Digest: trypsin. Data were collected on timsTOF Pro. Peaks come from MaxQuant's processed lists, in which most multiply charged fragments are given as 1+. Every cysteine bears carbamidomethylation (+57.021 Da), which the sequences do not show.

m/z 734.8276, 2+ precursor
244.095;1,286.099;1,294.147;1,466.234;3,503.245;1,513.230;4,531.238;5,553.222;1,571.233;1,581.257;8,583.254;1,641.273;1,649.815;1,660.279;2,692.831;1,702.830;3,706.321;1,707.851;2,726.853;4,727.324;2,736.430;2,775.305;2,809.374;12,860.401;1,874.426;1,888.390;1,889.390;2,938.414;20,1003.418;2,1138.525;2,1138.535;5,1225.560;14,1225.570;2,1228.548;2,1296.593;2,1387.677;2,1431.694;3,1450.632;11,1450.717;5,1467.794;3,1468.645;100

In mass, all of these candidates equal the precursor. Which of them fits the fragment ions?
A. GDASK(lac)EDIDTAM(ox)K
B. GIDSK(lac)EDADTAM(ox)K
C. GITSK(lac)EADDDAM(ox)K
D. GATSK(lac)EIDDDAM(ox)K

GDASK(lac)EDIDTAM(ox)K (A).

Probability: 90%
Peak annotations:
parent	1468.645
y8	938.414
y10	1225.560
y7	809.374
y5	581.257
y9	1138.535
b5	531.238
b5-H2O	513.230
y4	466.234
parent-CH4SO++	702.830
b6	660.279
b7	775.305
b9	1003.418
y11	1296.593
b8	888.390
a5	503.245
a8	860.401
b3	244.095
y2	294.147
y12++	706.321